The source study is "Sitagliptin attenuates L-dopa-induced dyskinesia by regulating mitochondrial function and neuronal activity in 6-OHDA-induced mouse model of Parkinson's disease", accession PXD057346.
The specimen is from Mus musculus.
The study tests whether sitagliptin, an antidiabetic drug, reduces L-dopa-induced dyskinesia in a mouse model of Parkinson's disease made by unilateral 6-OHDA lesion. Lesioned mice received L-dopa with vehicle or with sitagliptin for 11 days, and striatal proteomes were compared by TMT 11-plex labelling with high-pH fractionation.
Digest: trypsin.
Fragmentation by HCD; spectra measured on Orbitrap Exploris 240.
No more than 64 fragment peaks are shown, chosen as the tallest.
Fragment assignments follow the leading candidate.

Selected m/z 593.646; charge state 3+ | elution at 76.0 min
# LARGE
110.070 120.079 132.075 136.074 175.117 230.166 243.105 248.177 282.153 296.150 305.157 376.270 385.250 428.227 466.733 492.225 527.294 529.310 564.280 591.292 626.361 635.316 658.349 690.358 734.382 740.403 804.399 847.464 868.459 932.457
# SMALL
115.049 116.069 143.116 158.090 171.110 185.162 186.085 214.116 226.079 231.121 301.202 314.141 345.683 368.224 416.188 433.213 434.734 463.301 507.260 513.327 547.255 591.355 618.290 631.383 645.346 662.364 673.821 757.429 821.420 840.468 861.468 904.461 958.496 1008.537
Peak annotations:
y1 +R	175.117
y4 +GQF	507.260
y5 +G	564.280
y6 +A	635.316
y7 +V	734.382
y8 +L	847.464
b2 +(+229.16)-M(+15.99)D	492.225
b3 +V	591.292
b4 +V	690.358
b5 +N	804.399
b6 +Q	932.457
y1-NH3	158.090
y2-NH3	305.157
y3-NH3	433.213
y5-NH3	547.255
y6-NH3	618.290
y9-NH3	958.496
b2-CH4SO	428.227
b3-CH4SO	527.294
b4-CH4SO	626.361
b5-CH4SO	740.403
b6-CH4SO	868.459
a4	662.364
a6	904.461
GG internal	115.049
VA-CO internal	143.116
VA internal	171.110
GQ internal	186.085
VN internal	214.116
NQ internal	243.105
AGGQ internal	314.141
imm(F)	120.079
cleaved tag	230.166
Match: (+229.16)-M(+15.99)DVVNQLVAGGQFR
Conf.: 99%
Modifications: a TMT 6/10/11-plex tag on the N-terminus and oxidation on M1; Elemental formula: C74[13C]4H128N21[15N]O23S; Intensity explained: 70%; Cleavages seen: 10 of 13; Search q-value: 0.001; Source protein: Synaptophysin (Syp, Q62277); Neutral mass: 1777.916 Da; Specificity: one end was not made by the enzyme